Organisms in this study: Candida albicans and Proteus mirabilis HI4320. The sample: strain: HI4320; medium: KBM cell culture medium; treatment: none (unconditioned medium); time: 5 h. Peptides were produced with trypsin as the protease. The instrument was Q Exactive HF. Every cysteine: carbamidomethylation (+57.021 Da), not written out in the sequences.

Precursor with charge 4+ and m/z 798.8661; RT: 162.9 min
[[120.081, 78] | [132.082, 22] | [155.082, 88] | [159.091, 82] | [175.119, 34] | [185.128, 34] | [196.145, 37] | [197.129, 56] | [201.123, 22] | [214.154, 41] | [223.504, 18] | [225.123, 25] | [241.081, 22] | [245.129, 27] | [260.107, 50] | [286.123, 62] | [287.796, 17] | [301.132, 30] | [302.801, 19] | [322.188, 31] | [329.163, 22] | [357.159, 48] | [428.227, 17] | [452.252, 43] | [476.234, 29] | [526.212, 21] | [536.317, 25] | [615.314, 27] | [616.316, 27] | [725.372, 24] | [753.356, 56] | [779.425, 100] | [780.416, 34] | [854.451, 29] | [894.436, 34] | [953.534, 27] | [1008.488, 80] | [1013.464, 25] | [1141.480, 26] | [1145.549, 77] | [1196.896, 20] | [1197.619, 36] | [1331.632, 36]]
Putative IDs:
1) QLDLYHMQEEAPGMAFWHNDGWTIFR	0.90
Modifications: none; Chemical formula: C146H202N38O40S2; Theoretical neutral mass: 3191.4382 Da; Precursor mass error: -0.9 ppm; Intensity explained: 64%; Backbone bonds with an ion: 8 of 25; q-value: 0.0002; Species: Proteus mirabilis; Precursor neutral mass: 3191.435 Da
What each peak is: 120.08 imm. F, 155.08 PG internal, 159.09 imm. W, 175.12 y1, 214.15 a2, 225.12 b2-NH3, 260.11 MQ internal, 286.12 PGM internal, 301.13 YH internal, 322.19 y2, 357.16 APGM internal, 452.25 b4-H2O, 526.21 HMQE internal, 536.32 y4, 615.31 b5-H2O, 753.36 b6-NH3, 779.43 y6, 894.44 y7, 1008.49 y8, 1145.55 y9, 1331.63 y10